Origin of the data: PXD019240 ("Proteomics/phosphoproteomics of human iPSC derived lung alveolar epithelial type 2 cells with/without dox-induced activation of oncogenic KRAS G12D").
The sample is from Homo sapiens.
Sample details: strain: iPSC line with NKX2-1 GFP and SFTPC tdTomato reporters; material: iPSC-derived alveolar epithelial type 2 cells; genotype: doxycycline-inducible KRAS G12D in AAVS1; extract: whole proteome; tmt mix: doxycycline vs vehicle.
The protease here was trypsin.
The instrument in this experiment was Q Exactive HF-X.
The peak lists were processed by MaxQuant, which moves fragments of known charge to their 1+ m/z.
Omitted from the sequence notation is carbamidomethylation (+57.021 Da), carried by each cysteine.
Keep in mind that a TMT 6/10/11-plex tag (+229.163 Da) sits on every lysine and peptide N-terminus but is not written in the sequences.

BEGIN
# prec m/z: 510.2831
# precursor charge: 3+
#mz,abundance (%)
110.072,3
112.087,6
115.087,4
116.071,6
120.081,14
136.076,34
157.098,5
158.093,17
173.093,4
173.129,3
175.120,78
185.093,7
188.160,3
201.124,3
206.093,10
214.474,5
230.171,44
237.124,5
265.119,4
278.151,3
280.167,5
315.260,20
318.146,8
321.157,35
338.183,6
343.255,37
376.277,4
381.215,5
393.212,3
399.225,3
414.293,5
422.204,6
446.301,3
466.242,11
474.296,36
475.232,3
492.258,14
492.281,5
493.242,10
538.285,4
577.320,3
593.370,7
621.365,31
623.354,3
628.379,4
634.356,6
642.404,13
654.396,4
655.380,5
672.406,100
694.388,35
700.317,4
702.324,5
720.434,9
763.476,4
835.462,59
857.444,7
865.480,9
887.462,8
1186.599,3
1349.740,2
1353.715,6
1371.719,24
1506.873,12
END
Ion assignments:
y1	175.120
y6	672.406
y10	1186.599
b1	343.255
b2	474.296
b3	621.365
b4	720.434
b5	857.444
y1-NH3	158.093
y6-H2O	654.396
y6-NH3	655.380
a1	315.260
a2	446.301
a3	593.370
internal PS-CO	157.098
internal SL-CO	173.129
internal PS	185.093
internal SL	201.124
internal PSLT	399.225
imm R-NH3	112.087
imm F	120.081
intact tag	230.171
Rank 1: IMFVDPSLTVR + a sodium ion in place of a proton (+21.982 Da) (site open), probability 0.90
Observed mass: 1527.827 Da